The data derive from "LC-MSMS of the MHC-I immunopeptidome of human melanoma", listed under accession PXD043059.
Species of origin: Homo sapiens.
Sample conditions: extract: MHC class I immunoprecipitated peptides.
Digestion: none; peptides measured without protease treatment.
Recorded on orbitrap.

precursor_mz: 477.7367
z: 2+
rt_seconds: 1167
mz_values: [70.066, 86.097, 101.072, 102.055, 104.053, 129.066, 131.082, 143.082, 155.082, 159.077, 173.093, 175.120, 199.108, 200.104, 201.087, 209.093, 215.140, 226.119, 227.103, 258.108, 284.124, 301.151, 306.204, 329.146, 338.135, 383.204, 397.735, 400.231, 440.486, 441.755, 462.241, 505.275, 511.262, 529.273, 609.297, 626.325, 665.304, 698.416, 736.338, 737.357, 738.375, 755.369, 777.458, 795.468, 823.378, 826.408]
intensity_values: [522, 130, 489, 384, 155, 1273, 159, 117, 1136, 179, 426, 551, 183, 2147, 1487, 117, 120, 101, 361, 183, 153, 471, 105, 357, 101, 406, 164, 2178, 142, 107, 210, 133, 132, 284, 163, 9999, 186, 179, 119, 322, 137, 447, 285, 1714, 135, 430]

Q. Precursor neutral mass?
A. 953.459 Da, i.e. (m/z − 1.00728) × 2.

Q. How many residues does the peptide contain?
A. 9 residues in total.

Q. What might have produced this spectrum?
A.
#1 GAAEPEPQR	very strong, 99%

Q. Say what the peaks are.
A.
70.066	imm P
101.072	a2
102.055	imm E
129.066	b2
143.082	int AA
173.093	int AE-CO
175.120	y1
199.108	int EP-CO
200.104	b3
201.087	int AE
209.093	int EP-H2O
226.119	int PQ
227.103	int EP
301.151	a4
329.146	b4
383.204	y3-NH3
400.231	y3
511.262	y4-H2O
529.273	y4
609.297	y5-NH3
626.325	y5
737.357	y6-H2O
755.369	y6
826.408	y7

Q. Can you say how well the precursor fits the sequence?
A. Calculation gives m/z 477.7356, hence an error of +2.3 ppm.

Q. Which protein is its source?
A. Telomeric repeat-binding factor 2-interacting protein 1 (TERF2IP, Q9NYB0), residues 121 to 129.

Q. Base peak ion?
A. Assignment for m/z 626.325: y5, i.e. the last 5 residues (PEPQR), charge 1+.